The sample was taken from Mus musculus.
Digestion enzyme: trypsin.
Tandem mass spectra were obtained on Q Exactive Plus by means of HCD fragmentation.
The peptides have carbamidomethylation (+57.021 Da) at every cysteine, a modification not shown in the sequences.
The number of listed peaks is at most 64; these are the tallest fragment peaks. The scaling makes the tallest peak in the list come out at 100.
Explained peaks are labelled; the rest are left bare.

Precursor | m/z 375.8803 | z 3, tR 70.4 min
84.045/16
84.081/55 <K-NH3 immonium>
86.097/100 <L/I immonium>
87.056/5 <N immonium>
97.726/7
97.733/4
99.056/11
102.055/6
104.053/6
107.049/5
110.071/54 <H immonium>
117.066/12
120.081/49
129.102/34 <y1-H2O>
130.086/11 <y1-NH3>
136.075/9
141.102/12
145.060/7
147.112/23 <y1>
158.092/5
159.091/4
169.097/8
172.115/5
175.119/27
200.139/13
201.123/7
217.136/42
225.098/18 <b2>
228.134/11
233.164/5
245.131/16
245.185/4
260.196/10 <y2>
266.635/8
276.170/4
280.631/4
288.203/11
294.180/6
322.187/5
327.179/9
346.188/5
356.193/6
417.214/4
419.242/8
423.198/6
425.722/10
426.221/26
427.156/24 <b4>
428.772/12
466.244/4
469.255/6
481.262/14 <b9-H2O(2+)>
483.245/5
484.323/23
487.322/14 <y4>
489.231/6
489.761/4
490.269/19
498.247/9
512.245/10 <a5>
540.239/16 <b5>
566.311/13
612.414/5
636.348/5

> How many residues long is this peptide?
It has 10 residues.

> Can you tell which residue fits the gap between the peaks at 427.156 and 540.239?
Observed difference: 113.083. Matching residue: leucine or isoleucine (L/I). Residue mass: 113.084.

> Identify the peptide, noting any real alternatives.
SHSDIVNLIK
Confidence: very high
Not ruled out: none close

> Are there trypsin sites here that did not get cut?
No missed sites.

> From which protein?
Membrane-associated guanylate kinase, WW and PDZ domain-containing protein 1 (Magi1, Q6RHR9), residues 1051 to 1060.

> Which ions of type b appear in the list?
b2, b4 and b5.